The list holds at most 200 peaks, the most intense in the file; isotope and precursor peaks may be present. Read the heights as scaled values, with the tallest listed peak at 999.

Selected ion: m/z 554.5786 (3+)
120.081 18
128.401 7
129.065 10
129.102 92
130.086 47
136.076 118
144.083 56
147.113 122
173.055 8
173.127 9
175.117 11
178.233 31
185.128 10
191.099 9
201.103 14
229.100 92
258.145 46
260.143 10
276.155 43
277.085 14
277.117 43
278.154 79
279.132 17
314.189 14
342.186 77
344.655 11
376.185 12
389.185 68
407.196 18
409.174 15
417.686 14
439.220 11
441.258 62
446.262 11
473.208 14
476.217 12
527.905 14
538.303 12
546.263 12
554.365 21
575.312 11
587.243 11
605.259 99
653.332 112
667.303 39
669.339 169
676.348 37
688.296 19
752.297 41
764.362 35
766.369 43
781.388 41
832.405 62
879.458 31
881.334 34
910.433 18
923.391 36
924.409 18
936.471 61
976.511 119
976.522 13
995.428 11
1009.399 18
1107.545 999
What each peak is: 147.113 -> y1 +K | 278.154 -> y2 +M | 407.196 -> y3 +E | 653.332 -> y5 +VF | 781.388 -> y6 +Q | 910.433 -> y7 +E | 260.143 -> b2 +KM | 389.185 -> b3 +E | 476.217 -> b4 +S | 605.259 -> b5 +E | 752.297 -> b6 +M[Oxidation] | 881.334 -> b7 +E | 1009.399 -> b8 +Q | 129.102 -> y1-H2O | 130.086 -> y1-NH3 | 764.362 -> y6-NH3 | 587.243 -> b5-H2O | 688.296 -> b6-CH4SO | 376.185 -> internal VFE | 120.081 -> immonium F
ID: KMESEM[Oxidation]EQVFEMK (confidence 99%)
Chemical formula: C69H112N16O25S3
Error: -0.4 ppm
Intensity explained: 27%
Cleavages seen: 10 of 12
Precursor neutral mass: 1660.714 Da

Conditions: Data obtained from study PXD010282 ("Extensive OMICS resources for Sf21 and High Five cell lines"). Species in the dataset: Spodoptera frugiperda and Trichoplusia ni. The sample: strain: High Five; material: cells; extract: tryptic peptides, high pH reversed-phase prefractionated; method: MaxQuant Andromeda peak list, HCD FTMS. The digest was prepared with trypsin. Fragment peaks have been charge-reduced to 1+ wherever their charge could be determined.